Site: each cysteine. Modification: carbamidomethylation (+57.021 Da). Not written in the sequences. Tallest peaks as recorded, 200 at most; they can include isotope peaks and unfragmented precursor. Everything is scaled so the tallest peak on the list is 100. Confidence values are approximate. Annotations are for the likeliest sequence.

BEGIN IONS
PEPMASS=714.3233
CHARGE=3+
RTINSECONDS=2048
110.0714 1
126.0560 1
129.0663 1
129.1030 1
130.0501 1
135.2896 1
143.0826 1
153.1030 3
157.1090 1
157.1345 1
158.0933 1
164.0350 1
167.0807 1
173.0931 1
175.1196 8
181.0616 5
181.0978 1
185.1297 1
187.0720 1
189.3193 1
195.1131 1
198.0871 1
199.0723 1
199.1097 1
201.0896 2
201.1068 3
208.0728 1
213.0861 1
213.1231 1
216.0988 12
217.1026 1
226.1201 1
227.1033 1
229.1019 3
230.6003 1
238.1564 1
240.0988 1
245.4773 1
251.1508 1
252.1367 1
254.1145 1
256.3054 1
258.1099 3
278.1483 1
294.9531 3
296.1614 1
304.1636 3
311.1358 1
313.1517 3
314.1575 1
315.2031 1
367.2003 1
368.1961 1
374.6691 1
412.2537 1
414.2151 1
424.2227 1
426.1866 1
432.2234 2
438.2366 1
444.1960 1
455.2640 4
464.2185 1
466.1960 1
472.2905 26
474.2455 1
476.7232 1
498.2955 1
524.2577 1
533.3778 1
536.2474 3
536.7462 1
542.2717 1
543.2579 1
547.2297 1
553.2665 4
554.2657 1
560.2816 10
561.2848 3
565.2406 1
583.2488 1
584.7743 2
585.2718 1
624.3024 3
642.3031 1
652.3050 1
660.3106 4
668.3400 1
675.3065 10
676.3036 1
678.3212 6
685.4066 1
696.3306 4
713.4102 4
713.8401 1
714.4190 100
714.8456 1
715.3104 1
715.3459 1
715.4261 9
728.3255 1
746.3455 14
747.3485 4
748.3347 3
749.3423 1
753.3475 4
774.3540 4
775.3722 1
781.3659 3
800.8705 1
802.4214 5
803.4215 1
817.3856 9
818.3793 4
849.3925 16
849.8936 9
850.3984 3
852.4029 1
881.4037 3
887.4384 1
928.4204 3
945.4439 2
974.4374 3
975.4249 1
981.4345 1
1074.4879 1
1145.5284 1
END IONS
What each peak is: 175.1196 (y1 +R), 304.1636 (y2 +E), 432.2234 (y3 +Q), 560.2816 (y4 +Q), 675.3065 (y5 +D), 746.3455 (y6 +A), 817.3856 (y7 +A), 945.4439 (y8 +Q), 1074.4879 (y9 +E), 1145.5284 (y10 +A), 800.8705 (y15++), 849.3925 (y16++ +P), 216.0988 (b2 +SQ), 313.1517 (b3 +P), 444.1960 (b4 +M), 157.1090 (y1-H2O), 158.0933 (y1-NH3), 414.2151 (y3-H2O), 542.2717 (y4-H2O), 543.2579 (y4-NH3), 928.4204 (y8-NH3), 464.2185 (y8-H2O++), 198.0871 (b2-H2O), 199.0723 (b2-NH3), 426.1866 (b4-H2O), 129.0663 (int(AG)), 143.0826 (int(AA)), 173.0931 (int(TA)), 181.0978 (int(PT-H2O)), 187.0720 (int(GE)), 195.1131 (int(PP)), 199.1097 (int(PT)), 201.0896 (int(EA)), 201.1068 (int(PM-CO)), 226.1201 (int(QP)), 229.1019 (int(PM)), 240.0988 (int(EQ-H2O)), 258.1099 (int(EQ)), 296.1614 (int(PPT)), 367.2003 (int(PPTA)), 424.2227 (int(PPTAG)), 524.2577 (int(PMPPT)), 553.2665 (int(PPTAGE)), 217.1026 (b2 M+1), 314.1575 (b3 M+1), 554.2657 (int(PPTAGE) M+1), 561.2848 (y4 M+1), 676.3036 (y5 M+1), 747.3485 (y6 M+1), 849.8936 (y16++ M+1), 850.3984 (y16++ M+2)
Top hit: SQPMPPTAGEAEQAADQQER
Confidence: near certain, 99%
Chemical formula: C86H137N27O35S
Share of listed intensity explained: 38%
Bond coverage: 14 of 19
From protein: Hsp70-binding protein 1 (HSPBP1, Q9NZL4)
Position in protein: 101-120
Taxon: Homo sapiens
Precursor neutral mass: 2139.948 Da

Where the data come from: Source species: Homo sapiens. These are HCD spectra.